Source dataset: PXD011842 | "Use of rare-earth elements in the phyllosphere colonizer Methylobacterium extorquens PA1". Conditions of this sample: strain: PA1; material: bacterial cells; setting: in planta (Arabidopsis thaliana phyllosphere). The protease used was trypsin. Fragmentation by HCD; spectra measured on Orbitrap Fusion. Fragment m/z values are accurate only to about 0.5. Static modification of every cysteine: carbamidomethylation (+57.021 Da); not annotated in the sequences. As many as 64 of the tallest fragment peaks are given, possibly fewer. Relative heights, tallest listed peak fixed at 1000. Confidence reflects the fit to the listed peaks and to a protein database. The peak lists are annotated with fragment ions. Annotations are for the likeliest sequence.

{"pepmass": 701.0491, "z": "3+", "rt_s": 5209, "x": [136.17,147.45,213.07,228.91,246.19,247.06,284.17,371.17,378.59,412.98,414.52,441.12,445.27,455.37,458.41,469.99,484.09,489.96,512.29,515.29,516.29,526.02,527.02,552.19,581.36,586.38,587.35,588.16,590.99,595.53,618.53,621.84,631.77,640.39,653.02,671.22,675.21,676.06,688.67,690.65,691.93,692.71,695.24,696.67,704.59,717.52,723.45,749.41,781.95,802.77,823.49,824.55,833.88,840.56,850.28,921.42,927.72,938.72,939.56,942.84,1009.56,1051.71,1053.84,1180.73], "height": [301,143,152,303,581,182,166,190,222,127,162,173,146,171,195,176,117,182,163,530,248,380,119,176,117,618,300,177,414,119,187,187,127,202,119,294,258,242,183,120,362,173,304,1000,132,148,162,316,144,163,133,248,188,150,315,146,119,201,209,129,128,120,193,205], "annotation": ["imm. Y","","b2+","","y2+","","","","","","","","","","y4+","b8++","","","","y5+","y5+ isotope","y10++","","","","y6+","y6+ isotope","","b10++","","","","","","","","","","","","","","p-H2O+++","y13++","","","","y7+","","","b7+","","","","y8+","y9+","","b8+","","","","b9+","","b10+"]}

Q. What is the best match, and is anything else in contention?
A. VLLRDIIDLEATYAGPDAR
Reliability: 99%
Close rivals: none

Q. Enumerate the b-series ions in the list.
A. b2, b7, b8, b9 and b10.

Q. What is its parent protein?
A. RNA polymerase sigma factor RpoD (rpoD, A0A2N9AYB8), residues 193 to 211.